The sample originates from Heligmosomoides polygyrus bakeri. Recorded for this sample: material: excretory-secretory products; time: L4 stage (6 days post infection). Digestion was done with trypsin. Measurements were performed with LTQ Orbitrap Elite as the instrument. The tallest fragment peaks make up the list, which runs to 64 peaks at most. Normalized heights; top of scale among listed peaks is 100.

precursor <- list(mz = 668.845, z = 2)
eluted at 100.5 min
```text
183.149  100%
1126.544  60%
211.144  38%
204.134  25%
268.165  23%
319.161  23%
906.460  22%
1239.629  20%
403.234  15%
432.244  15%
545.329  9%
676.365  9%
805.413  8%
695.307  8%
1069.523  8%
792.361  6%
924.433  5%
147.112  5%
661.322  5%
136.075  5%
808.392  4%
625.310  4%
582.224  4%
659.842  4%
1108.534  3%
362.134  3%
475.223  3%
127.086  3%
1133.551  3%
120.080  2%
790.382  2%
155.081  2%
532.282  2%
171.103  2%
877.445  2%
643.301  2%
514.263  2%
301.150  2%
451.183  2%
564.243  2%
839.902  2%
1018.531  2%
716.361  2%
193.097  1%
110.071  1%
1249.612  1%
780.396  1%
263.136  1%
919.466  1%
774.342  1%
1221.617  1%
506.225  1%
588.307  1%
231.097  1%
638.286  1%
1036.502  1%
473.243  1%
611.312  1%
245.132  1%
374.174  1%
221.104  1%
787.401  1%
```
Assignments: 147.112 = y1+; 204.134 = y2+; 319.161 = y3+; 432.244 = y4+; 545.329 = y5+; 676.365 = y6+; 805.413 = y7+; 906.460 = y8+; 1069.523 = y9+; 1126.544 = y10+; 1239.629 = y11+; 211.144 = b2+; 268.165 = b3+; 532.282 = b5+; 661.322 = b6+; 792.361 = b7+; 1018.531 = b9+; 1133.551 = b10+; 301.150 = y3-H2O+; 787.401 = y7-H2O+; 1108.534 = y10-H2O+; 1221.617 = y11-H2O+; 611.312 = y11-H2O++; 514.263 = b5-H2O+; 774.342 = b7-H2O+; 183.149 = a2+; 659.842 = parent-H2O++; 231.097 = internal TE; 245.132 = internal ML; 374.174 = internal EML; 451.183 = internal GYTE; 473.243 = internal MLID; 475.223 = internal TEML; 136.075 = imm(Y)
Candidates, best first:
1. PLGYTEMLIDGK, 99%
Modifications: none | Intensity explained: 84% | Backbone bonds with an ion: 11 of 11 | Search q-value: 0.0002 | From protein: Sushi domain-containing protein (HPBE_LOCUS4422, A0A183FDR1) | Residues: 3-14 | Taxon: Heligmosomoides polygyrus | Measured neutral mass: 1335.675 Da | Order not shown by the fragments: none